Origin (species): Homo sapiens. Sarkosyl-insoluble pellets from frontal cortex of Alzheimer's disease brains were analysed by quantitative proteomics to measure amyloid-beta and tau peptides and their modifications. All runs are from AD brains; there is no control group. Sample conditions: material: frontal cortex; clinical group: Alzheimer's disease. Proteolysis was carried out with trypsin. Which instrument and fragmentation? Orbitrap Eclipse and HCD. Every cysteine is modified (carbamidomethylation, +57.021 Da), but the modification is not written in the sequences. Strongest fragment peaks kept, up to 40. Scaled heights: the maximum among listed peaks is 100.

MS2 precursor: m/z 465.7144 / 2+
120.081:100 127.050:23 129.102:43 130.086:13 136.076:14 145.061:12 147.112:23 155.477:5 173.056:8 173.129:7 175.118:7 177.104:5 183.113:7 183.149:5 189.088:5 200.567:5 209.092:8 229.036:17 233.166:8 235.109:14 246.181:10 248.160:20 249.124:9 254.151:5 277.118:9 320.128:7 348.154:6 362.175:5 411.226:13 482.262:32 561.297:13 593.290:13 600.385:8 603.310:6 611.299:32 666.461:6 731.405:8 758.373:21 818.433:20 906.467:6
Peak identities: {"F immonium": 120.081, "y1-18": 129.102, "y1-17": 130.086, "Y immonium": 136.076, "a2": 145.061, "y1": 147.112, "b2": 173.056, "int AY": 235.109, "y2": 248.160, "int FE-28": 249.124, "int FE": 277.118, "b3": 320.128, "int FEA": 348.154, "y3": 411.226, "y4": 482.262, "y5-18": 593.290, "y5": 611.299, "y6": 758.373}
Possible peptides:
1) GDFEAYTK (99%)
Share of listed intensity explained: 67%; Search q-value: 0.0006; Measured neutral mass: 929.414 Da; Termini: one end was not made by the enzyme; Residues the ladder does not order: G1-D2